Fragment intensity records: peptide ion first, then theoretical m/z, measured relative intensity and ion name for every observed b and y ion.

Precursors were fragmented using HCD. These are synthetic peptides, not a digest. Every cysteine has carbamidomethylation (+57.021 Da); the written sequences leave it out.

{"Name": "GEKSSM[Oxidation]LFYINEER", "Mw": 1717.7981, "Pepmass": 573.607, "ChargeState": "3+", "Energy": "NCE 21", "mz_values": [175.12,187.07,274.13,304.16,315.17,318.64,330.67,375.18,412.20,433.20,448.71,485.74,530.24,547.25,586.79,636.27,660.33,749.35,766.87,823.39,896.42,970.46,1059.48,1083.55], "intensity_values": [2,2,1,5,4,5,10,20,22,8,22,10,23,65,7,19,63,49,5,100,34,16,20,1], "ion": ["y(1)","b(2)","y(4)^2+","y(2)","b(3)","b(6)^2+","y(5)^2+","b(7)^2+","y(6)^2+","y(3)","b(8)^2+","y(7)^2+","b(9)^2+","y(4)","b(10)^2+","b(6)","y(5)","b(7)","y(12)^2+","y(6)","b(8)","y(7)","b(9)","y(8)"]}

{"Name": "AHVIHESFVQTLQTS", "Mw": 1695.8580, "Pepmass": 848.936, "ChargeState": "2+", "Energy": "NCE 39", "mz_values": [106.05,207.10,209.10,308.17,335.16,387.70,421.26,461.23,510.77,558.31,574.80,625.32,687.36,695.35,774.39,921.46,1020.53,1148.58,1249.63], "intensity_values": [14,11,90,100,4,38,34,29,12,29,10,4,39,7,28,42,39,9,4], "ion": ["y(1)","y(2)","b(2)","b(3)","y(3)","b(7)^2+","b(4)","b(8)^2+","b(9)^2+","b(5)","b(10)^2+","b(11)^2+","b(6)","y(12)^2+","b(7)","b(8)","b(9)","b(10)","b(11)"]}

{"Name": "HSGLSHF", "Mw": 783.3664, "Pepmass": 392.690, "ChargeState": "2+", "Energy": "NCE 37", "mz_values": [166.09,198.11,225.10,282.12,303.15,310.15,390.18,395.20,482.24,503.26,560.28,619.29,647.31], "intensity_values": [10,2,100,17,49,3,13,19,23,1,2,1,3], "ion": ["y(1)","b(4)^2+","b(2)","b(3)","y(2)","b(6)^2+","y(3)","b(4)","b(5)","y(4)","y(5)","b(6)","y(6)"]}

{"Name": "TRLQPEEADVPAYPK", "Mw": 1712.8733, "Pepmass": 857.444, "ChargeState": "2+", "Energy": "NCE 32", "mz_values": [147.11,244.17,258.16,371.24,407.23,427.72,463.24,478.27,499.30,520.75,570.29,575.32,608.30,618.81,654.33,674.39,725.39,735.86,854.44,860.45,925.47,989.49,1040.50,1139.57,1215.59,1307.66,1470.72], "intensity_values": [9,100,2,2,17,1,1,1,11,9,9,25,1,6,3,15,3,2,6,2,2,1,71,44,4,24,38], "ion": ["y(1)","y(2)","b(2)","b(3)","y(3)","b(7)^2+","b(8)^2+","y(4)","b(4)","b(9)^2+","b(10)^2+","y(5)","y(11)^2+","b(11)^2+","b(12)^2+","y(6)","b(6)","b(13)^2+","b(7)","y(8)","b(8)","y(9)","b(9)","b(10)","y(11)","b(12)","b(13)"]}

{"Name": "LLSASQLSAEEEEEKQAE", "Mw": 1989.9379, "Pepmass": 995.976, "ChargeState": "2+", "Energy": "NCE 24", "mz_values": [148.06,219.10,227.18,314.21,347.16,385.24,472.28,475.25,600.34,604.29,696.31,713.42,733.34,760.34,800.45,803.86,822.90,839.38,862.38,871.49,882.89,886.93,922.45,939.43,991.42,1000.53,1120.46,1129.57,1191.50,1258.62,1278.53,1387.66,1391.62,1516.70,1519.68,1606.71,1644.80,1677.74,1764.78,1772.85], "intensity_values": [4,5,22,14,18,6,9,35,29,23,1,43,19,3,12,7,5,8,18,9,34,56,60,6,27,15,33,9,40,7,100,7,41,12,12,25,12,7,15,2], "ion": ["y(1)","y(2)","b(2)","b(3)","y(3)","b(4)","b(5)","y(4)","b(6)","y(5)","y(12)^2+","b(7)","y(6)","y(13)^2+","b(8)","y(14)^2+","b(15)^2+","y(15)^2+","y(7)","b(9)","y(16)^2+","b(16)^2+","b(17)^2+","y(17)^2+","y(8)","b(10)","y(9)","b(11)","y(10)","b(12)","y(11)","b(13)","y(12)","b(14)","y(13)","y(14)","b(15)","y(15)","y(16)","b(16)"]}

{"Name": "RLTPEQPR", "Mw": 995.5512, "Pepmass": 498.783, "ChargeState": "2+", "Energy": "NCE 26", "mz_values": [175.12,270.19,272.17,299.17,371.24,400.23,597.34,626.33,725.39,727.37,822.45,840.46], "intensity_values": [16,9,20,5,26,91,99,29,100,24,11,69], "ion": ["y(1)","b(2)","y(2)","b(5)^2+","b(3)","y(3)","b(5)","y(5)","b(6)","y(6)","b(7)","y(7)"]}

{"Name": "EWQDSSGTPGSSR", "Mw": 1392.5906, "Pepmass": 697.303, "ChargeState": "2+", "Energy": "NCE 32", "mz_values": [175.12,262.15,316.13,349.18,406.20,444.19,503.26,539.74,559.21,604.30,632.78,646.25,661.33,748.36,835.39,891.35,950.42,1078.48], "intensity_values": [3,4,9,2,6,3,100,1,4,11,1,1,39,42,46,1,63,34], "ion": ["y(1)","y(2)","b(2)","y(3)","y(4)","b(3)","y(5)","y(11)^2+","b(4)","y(6)","y(12)^2+","b(5)","y(7)","y(8)","y(9)","b(8)","y(10)","y(11)"]}

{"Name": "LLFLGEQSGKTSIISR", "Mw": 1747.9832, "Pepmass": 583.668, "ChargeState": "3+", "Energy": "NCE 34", "mz_values": [175.12,227.18,262.15,374.24,375.24,402.75,431.26,474.78,487.33,488.32,538.81,575.35,603.33,631.84,673.39,676.40,688.38,761.91,804.49,818.46,861.52,948.55,1076.61,1205.65,1261.68,1262.67,1375.75], "intensity_values": [6,46,8,12,10,1,1,4,1,5,11,10,9,100,1,25,60,88,6,11,20,28,11,2,1,13,1], "ion": ["y(1)","b(2)","y(2)","b(3)","y(3)","y(7)^2+","y(8)^2+","y(9)^2+","b(4)","y(4)","y(10)^2+","y(5)","y(11)^2+","y(12)^2+","b(6)","y(6)","y(13)^2+","y(14)^2+","y(7)","y(15)^2+","y(8)","y(9)","y(10)","y(11)","b(12)","y(12)","y(13)"]}

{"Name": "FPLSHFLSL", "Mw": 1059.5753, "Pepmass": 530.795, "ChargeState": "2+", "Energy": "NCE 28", "mz_values": [110.07,132.10,219.13,245.13,291.66,332.22,358.21,365.19,408.73,421.73,445.24,457.26,465.25,479.29,582.30,616.35,703.38,729.37,816.46,842.46,913.51,929.49], "intensity_values": [1,21,78,16,8,4,3,21,1,16,2,100,18,2,33,5,12,31,26,37,27,11], "ion": ["Imm-H","y(1)","y(2)","b(2)","b(5)^2+","y(3)","b(3)","b(6)^2+","y(7)^2+","b(7)^2+","b(4)","y(8)^2+","b(8)^2+","y(4)","b(5)","y(5)","y(6)","b(6)","y(7)","b(7)","y(8)","b(8)"]}

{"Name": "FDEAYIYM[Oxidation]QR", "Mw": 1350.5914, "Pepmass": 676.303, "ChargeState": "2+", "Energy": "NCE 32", "mz_values": [175.12,263.10,303.18,363.68,392.15,450.21,463.18,545.26,613.28,626.25,726.36,739.33,889.42,960.46,1089.50,1204.53], "intensity_values": [14,100,11,1,54,22,31,3,98,7,82,1,76,33,18,11], "ion": ["y(1)","b(2)","y(2)","y(5)^2+","b(3)","y(3)","b(4)","y(8)^2+","y(4)","b(5)","y(5)","b(6)","y(6)","y(7)","y(8)","y(9)"]}

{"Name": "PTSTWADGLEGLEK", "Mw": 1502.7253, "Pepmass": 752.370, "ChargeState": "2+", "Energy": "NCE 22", "mz_values": [147.11,199.11,276.16,286.14,387.19,389.24,446.26,573.27,575.30,644.30,703.84,745.41,759.33,860.44,931.47,1117.55,1218.60,1305.63,1406.68], "intensity_values": [19,52,19,18,41,10,33,57,14,31,13,52,47,58,100,63,24,75,19], "ion": ["y(1)","b(2)","y(2)","b(3)","b(4)","y(3)","y(4)","b(5)","y(5)","b(6)","y(13)^2+","y(7)","b(7)","y(8)","y(9)","y(10)","y(11)","y(12)","y(13)"]}

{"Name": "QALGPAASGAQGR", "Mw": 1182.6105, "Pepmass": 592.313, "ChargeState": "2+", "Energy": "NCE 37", "mz_values": [175.12,200.10,232.14,313.19,407.71,431.24,436.22,467.26,488.26,575.29,646.33,717.36,814.42,871.44,984.52], "intensity_values": [76,38,9,24,15,17,8,17,17,65,54,31,79,100,39], "ion": ["y(1)","b(2)","y(2)","b(3)","y(9)^2+","y(4)","y(10)^2+","b(5)","y(5)","y(6)","y(7)","y(8)","y(9)","y(10)","y(11)"]}

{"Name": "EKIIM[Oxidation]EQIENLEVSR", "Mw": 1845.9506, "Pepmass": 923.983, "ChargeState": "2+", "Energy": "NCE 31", "mz_values": [175.12,258.14,262.15,361.22,371.23,484.31,490.26,603.35,717.39,760.39,846.43,859.46,888.45,959.52,1001.53,1087.57,1216.62,1357.70,1363.65,1476.74,1589.82], "intensity_values": [15,39,28,25,100,26,20,17,38,3,63,12,4,52,7,46,70,3,34,24,7], "ion": ["y(1)","b(2)","y(2)","y(3)","b(3)","b(4)","y(4)","y(5)","y(6)","b(6)","y(7)","y(14)^2+","b(7)","y(8)","b(8)","y(9)","y(10)","b(11)","y(11)","y(12)","y(13)"]}